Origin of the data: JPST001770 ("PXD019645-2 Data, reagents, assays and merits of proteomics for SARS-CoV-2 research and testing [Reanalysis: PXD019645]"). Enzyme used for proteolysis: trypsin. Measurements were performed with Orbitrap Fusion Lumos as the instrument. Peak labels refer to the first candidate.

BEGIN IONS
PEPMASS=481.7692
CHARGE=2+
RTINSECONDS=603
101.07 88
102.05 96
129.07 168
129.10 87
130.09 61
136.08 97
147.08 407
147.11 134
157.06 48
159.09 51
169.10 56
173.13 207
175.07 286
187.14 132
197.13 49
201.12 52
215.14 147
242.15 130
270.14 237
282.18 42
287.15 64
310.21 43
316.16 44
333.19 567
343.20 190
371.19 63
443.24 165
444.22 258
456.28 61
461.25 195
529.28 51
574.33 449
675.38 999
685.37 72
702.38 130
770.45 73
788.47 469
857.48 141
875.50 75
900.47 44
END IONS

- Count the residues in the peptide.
  8 residues.

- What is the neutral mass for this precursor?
  961.524 Da = 2 × (m/z − 1.00728).

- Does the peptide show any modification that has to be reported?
  The answer is no.

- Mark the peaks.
  147.11 (y1 +K), 333.19 (y2 +W), 461.25 (y3 +Q), 574.33 (y4 +L), 675.38 (y5 +T), 788.47 (y6 +L), 875.50 (y7 +S), 175.07 (b2 +SS), 129.10 (y1-H2O), 130.09 (y1-NH3), 316.16 (y2-NH3), 443.24 (y3-H2O), 444.22 (y3-NH3), 770.45 (y6-H2O), 857.48 (y7-H2O), 157.06 (b2-H2O), 270.14 (b3-H2O), 371.19 (b4-H2O), 147.08 (a2), 173.13 (int. SL-CO), 187.14 (int. LT-CO), 197.13 (int. LT-H2O), 201.12 (int. SL), 215.14 (int. LT), 242.15 (int. LQ), 343.20 (int. TLQ), 456.28 (int. LTLQ), 529.28 (int. TLQW), 101.07 (Imm-Q), 159.09 (Imm-W)

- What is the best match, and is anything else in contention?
  SSLTLQWK, probability 99%

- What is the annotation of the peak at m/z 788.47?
  At m/z 788.47: y6, corresponding to the last 6 residues (LTLQWK), charge 1+.

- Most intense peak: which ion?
  The ion at m/z 675.38 is y5, corresponding to the last 5 residues (TLQWK), charge 1+.

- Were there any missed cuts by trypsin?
  The peptide contains none.